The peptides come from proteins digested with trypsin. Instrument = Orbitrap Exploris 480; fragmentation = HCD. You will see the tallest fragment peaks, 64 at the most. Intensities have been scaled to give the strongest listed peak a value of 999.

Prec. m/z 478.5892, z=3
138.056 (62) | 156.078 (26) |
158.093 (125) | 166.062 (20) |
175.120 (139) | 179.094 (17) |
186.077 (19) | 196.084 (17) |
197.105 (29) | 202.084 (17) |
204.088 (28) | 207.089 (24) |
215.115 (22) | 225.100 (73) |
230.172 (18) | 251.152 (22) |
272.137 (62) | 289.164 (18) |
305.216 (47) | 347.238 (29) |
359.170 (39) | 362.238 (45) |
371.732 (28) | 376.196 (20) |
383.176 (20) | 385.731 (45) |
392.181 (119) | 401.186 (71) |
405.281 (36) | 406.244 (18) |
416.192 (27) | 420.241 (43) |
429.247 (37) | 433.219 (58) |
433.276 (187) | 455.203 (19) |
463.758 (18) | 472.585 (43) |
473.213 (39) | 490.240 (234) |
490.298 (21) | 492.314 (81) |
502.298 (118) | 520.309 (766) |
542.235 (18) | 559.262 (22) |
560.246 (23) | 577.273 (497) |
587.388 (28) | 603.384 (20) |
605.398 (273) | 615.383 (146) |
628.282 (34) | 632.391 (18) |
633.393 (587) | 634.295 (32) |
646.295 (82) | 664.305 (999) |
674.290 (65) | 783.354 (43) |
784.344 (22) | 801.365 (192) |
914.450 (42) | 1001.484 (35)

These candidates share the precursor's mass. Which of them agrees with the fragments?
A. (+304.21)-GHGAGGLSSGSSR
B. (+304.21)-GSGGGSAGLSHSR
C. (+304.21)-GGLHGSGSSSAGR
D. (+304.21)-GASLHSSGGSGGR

Candidate D, (+304.21)-GASLHSSGGSGGR.

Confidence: 0.99
What each peak is: y1-NH3 at 158.093, y1 at 175.120, HS-CO internal at 197.105, SGG internal at 202.084, HS-H2O internal at 207.089, y2-NH3 at 215.115, HS internal at 225.100, LH internal at 251.152, y3-NH3 at 272.137, y3 at 289.164, cleaved tag at 305.216, y4-NH3 at 359.170, b1 at 362.238, y4 at 376.196, b5++ at 385.731, y9-H2O++ at 392.181, y9++ at 401.186, a2 at 405.281, y5-NH3 at 416.192, b6-H2O++ at 420.241, b6++ at 429.247, y5 at 433.219, b2 at 433.276, b7-H2O++ at 463.758, parent-H2O+++ at 472.585, y6-NH3 at 473.213, y6 at 490.240, a3 at 492.314, b3-H2O at 502.298, b3 at 520.309, y7-H2O at 559.262, y7-NH3 at 560.246, y7 at 577.273, a4 at 605.398, b4-H2O at 615.383, b4 at 633.393, y8-H2O at 646.295, y8 at 664.305, y9-H2O at 783.354, y9-NH3 at 784.344, y9 at 801.365, y10 at 914.450, y11 at 1001.484